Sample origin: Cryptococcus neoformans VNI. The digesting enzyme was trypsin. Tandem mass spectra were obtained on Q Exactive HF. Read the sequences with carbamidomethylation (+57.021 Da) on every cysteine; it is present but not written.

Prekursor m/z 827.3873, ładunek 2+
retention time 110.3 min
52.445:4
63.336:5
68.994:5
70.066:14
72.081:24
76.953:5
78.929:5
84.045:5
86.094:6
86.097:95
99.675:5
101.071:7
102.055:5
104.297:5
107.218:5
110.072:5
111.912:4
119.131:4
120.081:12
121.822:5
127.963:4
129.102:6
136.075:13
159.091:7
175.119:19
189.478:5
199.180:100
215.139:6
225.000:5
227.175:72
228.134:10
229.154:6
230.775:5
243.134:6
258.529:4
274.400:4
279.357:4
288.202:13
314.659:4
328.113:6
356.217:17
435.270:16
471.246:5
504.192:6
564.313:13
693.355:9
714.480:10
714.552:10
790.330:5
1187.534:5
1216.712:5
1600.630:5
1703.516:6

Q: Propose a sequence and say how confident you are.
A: LLEDEETMEEFLR
Confidence: firm

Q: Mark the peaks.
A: 175.119 is y1 +R, 288.202 is y2 +L, 435.270 is y3 +F, 564.313 is y4 +E, 693.355 is y5 +E, 227.175 is b2 +LL, 356.217 is b3 +E, 471.246 is b4 +D, 199.180 is a2, 215.139 is internal-LE-CO, 243.134 is internal-LE, 84.045 is immonium E-H2O, 86.097 is immonium L/I, 102.055 is immonium E, 120.081 is immonium F

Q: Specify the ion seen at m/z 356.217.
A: Ion b3 is the peak at m/z 356.217: the first 3 residues (LLE), charge 1+.